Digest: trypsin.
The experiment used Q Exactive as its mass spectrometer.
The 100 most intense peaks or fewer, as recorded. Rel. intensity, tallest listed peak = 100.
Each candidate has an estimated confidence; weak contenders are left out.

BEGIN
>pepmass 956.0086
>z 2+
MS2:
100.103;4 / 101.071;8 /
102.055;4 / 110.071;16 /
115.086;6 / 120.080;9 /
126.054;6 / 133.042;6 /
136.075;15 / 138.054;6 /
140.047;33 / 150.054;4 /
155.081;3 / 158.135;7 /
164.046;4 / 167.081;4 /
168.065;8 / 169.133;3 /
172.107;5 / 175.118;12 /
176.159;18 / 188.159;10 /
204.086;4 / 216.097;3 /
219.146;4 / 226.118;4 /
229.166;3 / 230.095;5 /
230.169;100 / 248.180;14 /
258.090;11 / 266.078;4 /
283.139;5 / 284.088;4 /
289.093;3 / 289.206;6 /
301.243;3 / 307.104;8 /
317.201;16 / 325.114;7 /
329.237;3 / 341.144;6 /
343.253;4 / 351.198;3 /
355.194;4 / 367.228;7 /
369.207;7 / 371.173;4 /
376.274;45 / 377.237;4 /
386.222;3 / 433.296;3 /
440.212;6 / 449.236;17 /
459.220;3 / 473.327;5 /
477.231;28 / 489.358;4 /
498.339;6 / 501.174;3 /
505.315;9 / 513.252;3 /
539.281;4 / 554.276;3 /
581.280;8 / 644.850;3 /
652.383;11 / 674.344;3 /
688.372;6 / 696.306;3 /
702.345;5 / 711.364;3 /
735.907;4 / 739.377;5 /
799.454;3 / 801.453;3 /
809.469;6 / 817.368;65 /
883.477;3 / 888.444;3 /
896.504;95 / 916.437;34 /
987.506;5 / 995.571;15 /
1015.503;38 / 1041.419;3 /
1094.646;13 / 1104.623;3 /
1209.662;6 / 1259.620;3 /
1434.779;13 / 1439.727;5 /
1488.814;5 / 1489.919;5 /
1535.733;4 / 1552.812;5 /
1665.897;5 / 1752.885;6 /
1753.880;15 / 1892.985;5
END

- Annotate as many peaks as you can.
  Imm-Q 101.071 | Imm-E 102.055 | Imm-F 120.080 | Imm-C(cam) 133.042 | PQ internal 226.118 | C(+57.02)P-CO internal 230.095 | cleaved tag 230.169 | C(+57.02)P internal 258.090 | a1 289.206 | b1 317.201 | PQD internal 341.144 | y1 376.274 | PQDV internal 440.212 | a2 449.236 | b2-H2O 459.220 | b2 477.231 | C(+57.02)PQD internal 501.174 | y2 505.315 | PQDVV internal 539.281 | y3 652.383 | a4 674.344 | b4 702.345 | y4 799.454 | b5 817.368 | a6 888.444 | y5 896.504 | b6 916.437 | a7 987.506 | y6 995.571 | b7 1015.503 | y7 1094.646 | y8 1209.662 | b9 1259.620 | y10 1434.779 | b11 1535.733

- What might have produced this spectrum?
  (+229.16)-SC(+57.02)PQDVVPFFEK(+229.16)
Confidence: very strong
Other candidates: n/a